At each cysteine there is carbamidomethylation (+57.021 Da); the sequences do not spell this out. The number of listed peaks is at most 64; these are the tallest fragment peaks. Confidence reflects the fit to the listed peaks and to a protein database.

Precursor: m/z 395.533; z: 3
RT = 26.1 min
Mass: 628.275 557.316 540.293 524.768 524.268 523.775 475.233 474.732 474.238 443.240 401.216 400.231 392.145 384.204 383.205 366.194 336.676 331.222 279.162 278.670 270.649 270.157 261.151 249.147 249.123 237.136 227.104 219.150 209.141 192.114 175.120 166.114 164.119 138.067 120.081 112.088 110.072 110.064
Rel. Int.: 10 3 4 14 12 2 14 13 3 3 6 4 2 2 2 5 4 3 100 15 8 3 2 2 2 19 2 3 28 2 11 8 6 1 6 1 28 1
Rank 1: HVFEDPQ[+0.9840]RR
Confidence in the match: almost certain
Modifications: deamidation on Q7
Formula: C51H77N17O16
Bonds covered: 7 of 8
Species: Homo sapiens
Order taken from the database: P6-Q7
Fragment assignments:
110.06 b2-H2O++
110.07 imm H
112.09 imm R-NH3
120.08 imm F
166.11 y2++
175.12 y1
209.14 a2
227.10 int. PQ[+0.9840]
237.14 b2
270.65 y4-NH3++
279.16 y4++
331.22 y2
336.68 y5++
366.19 b3-H2O
383.21 int. PQ[+0.9840]R
384.20 b3
392.15 int. FED
443.24 y3-NH3
474.73 y7++
475.23 y7++ iso1
524.27 y8++
524.77 y8++ iso1
540.29 y4-NH3
557.32 y4
628.28 b5

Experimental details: Source organism: Homo sapiens. Digestion of the proteins employed trypsin. Dissociation method: HCD.